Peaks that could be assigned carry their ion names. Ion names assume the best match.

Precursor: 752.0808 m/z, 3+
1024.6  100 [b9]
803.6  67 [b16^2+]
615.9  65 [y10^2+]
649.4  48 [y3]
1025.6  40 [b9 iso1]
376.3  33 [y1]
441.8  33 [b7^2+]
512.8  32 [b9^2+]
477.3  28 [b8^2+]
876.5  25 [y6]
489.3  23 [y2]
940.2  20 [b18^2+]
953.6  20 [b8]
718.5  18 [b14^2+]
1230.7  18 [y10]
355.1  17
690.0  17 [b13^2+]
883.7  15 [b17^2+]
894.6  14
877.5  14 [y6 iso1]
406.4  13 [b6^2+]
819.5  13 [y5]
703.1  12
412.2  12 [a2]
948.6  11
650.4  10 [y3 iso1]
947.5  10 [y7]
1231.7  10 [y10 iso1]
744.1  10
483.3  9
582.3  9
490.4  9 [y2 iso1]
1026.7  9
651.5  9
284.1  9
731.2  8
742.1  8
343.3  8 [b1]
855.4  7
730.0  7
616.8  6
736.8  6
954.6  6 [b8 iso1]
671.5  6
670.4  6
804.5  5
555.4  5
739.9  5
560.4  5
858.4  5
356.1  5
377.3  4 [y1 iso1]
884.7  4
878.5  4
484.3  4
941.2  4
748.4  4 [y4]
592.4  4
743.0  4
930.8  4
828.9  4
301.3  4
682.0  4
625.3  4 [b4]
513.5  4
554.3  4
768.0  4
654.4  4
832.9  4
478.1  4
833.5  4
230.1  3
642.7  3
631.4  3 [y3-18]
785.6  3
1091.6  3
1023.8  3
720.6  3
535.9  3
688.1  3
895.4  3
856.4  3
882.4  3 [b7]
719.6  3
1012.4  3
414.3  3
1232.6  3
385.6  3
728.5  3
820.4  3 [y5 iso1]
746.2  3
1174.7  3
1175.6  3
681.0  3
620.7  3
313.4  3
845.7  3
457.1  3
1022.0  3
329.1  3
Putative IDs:
1. (tmt)-LPGQEGAAAPGEAGAVC(cam)LK(tmt) [0.99]
Molecular formula: C92[13C]8H166N24[15N]2O30S; Mass error: +0.6 ppm; Intensity explained: 69%; Source protein: G protein-regulated inducer of neurite outgrowth 1 (GPRIN1, Q7Z2K8); Residues whose order the peaks leave open: P2-Q4, E5-G6, P10-E12

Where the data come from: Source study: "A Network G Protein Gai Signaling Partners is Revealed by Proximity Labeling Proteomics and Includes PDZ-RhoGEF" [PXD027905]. Biological source: Homo sapiens. The protease used was trypsin. The instrument in this experiment was Orbitrap Fusion; ions were fragmented by CID. Fragment tolerance: 0.5 m/z.